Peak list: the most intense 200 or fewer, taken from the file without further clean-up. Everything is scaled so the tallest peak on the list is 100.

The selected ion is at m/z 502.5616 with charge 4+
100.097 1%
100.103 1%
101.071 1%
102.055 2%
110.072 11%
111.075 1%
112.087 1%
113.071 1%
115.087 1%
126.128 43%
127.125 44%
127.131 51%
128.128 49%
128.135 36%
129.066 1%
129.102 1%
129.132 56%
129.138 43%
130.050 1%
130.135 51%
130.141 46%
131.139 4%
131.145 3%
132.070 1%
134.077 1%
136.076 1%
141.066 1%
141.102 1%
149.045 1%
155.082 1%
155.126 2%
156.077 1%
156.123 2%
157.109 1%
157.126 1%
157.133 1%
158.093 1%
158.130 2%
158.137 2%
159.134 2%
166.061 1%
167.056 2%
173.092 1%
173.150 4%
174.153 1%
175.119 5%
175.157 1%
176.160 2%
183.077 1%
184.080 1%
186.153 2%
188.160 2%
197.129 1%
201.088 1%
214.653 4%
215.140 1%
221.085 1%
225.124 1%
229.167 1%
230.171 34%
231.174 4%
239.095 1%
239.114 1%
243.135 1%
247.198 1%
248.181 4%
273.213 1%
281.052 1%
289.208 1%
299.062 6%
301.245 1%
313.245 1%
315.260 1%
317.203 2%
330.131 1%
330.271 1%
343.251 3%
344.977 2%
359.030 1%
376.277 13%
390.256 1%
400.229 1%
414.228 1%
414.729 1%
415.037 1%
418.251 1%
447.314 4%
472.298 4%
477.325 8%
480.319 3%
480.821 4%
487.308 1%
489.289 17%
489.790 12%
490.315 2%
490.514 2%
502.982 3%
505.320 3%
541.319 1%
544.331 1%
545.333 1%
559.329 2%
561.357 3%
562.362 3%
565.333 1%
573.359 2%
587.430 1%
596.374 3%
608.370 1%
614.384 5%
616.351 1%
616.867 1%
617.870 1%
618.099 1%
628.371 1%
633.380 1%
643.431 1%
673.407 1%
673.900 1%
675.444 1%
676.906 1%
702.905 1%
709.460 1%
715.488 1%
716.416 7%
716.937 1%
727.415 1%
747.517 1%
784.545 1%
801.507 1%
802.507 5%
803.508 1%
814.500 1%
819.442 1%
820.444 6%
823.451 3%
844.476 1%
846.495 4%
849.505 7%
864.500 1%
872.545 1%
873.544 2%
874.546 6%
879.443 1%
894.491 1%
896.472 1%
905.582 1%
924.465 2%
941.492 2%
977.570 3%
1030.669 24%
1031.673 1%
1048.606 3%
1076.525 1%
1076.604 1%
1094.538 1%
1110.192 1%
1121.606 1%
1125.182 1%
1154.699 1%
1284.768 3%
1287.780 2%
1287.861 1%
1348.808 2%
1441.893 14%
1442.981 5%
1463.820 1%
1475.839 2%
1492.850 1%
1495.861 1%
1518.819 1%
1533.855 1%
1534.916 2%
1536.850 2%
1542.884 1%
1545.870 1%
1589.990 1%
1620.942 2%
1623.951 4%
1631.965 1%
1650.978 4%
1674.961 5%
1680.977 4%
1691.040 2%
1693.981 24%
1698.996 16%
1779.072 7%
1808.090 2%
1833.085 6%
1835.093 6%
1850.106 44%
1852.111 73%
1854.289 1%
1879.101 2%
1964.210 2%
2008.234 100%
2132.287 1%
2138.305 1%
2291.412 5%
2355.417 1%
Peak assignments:
102.055 → immonium E
126.128 → reporter ion
127.125 → reporter ion
127.131 → reporter ion
128.128 → reporter ion
128.135 → reporter ion
129.132 → reporter ion
129.138 → reporter ion
130.135 → reporter ion
130.141 → reporter ion
131.139 → reporter ion
131.145 → reporter ion
230.171 → cleaved tag
231.174 → cleaved tag 13C
289.208 → a1+
317.203 → b1+
376.277 → y1+
390.256 → a2+
418.251 → b2+
480.319 → y4++
480.821 → y4++ 13C
487.308 → y2-H2O+
489.289 → b5++
489.790 → b5++ 13C
505.320 → y2+
616.867 → y7++
747.517 → a3+
977.570 → b5+
1030.669 → y5+
1031.673 → y5+ 13C
1048.606 → b6+
1589.990 → y8+
1631.965 → b9+
1691.040 → y9+
Putative peptide: [TMT6plex]-STK[TMT6plex]SDAPK[TMT6plex]EK[TMT6plex]
How sure: 0.90
Mods: a TMT 6/10/11-plex tag on the N-terminus, a TMT 6/10/11-plex tag on K3, a TMT 6/10/11-plex tag on K8 and a TMT 6/10/11-plex tag on K10
Elemental formula: C77[13C]16H159N17[15N]4O26
Matched intensity: 50%
Backbone bonds with an ion: 7 of 9
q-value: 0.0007
Source protein: Signal recognition particle receptor subunit alpha (SRPRA, P08240)
Position in protein: 231-240
Organism: Homo sapiens
Precursor neutral mass: 2006.217 Da

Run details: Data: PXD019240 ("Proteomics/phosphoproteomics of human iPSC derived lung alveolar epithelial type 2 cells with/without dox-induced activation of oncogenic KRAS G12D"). The sample material stems from Homo sapiens. The sample: strain: iPSC line with NKX2-1 GFP and SFTPC tdTomato reporters; material: iPSC-derived alveolar epithelial type 2 cells; genotype: doxycycline-inducible KRAS G12D in AAVS1; extract: whole proteome; tmt mix: doxycycline vs vehicle. Digestion: trypsin. Instrument = Q Exactive HF-X. Fragments with a clear isotope pattern were recalculated as singly charged ions.